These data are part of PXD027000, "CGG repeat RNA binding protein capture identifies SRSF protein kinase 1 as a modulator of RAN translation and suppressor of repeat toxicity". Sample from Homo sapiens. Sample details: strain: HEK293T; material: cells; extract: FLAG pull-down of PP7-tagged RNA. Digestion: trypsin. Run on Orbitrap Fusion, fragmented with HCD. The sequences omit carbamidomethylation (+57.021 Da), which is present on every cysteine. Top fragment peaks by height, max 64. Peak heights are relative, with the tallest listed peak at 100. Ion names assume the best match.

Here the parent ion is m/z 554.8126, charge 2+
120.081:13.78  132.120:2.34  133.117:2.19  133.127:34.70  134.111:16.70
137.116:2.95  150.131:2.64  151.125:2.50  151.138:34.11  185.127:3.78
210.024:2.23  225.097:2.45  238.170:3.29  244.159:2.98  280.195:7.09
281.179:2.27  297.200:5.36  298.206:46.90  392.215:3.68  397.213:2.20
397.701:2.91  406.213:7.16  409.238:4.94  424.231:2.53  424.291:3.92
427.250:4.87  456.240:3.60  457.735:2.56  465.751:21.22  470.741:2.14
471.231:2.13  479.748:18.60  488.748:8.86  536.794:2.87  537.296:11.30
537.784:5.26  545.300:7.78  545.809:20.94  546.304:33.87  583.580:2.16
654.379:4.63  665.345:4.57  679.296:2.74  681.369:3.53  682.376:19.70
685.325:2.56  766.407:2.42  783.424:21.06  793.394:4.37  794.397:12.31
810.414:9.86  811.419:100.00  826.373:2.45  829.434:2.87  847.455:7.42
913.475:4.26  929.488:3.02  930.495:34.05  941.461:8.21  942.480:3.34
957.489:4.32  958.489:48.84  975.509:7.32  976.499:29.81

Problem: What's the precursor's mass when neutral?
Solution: From (m/z − 1.00728) × 2 we get 1107.611 Da.

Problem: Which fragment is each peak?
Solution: y1 = 151.138, y2 = 298.206, y3 = 427.250, y6 = 847.455, y6(2+) = 424.231, y7 = 976.499, y7(2+) = 488.748, b3 = 424.291, b5 = 682.376, b6 = 811.419, b6(2+) = 406.213, b7 = 958.489, b7(2+) = 479.748, y1-H2O = 133.127, y1-NH3 = 134.111, y2-H2O = 280.195, y2-NH3 = 281.179, y3-H2O = 409.238, b2-H2O = 244.159, b5-NH3 = 665.345, b6-NH3 = 794.397, b6-NH3(2+) = 397.701, b7-NH3 = 941.461, b7-H2O(2+) = 470.741, b7-NH3(2+) = 471.231, a5 = 654.379, a6 = 783.424, a7 = 930.495, precursor-H2O(2+) = 545.809, precursor-NH3(2+) = 546.304, Imm-F = 120.081

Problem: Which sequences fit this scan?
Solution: K(+4.03)ER(+6.02)EEEFK(+4.03), 0.99

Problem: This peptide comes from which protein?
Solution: Bcl-2-associated transcription factor 1 (BCLAF1, Q9NYF8), residues 771 to 778.

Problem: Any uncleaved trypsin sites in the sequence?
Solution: Missed cleavages: none.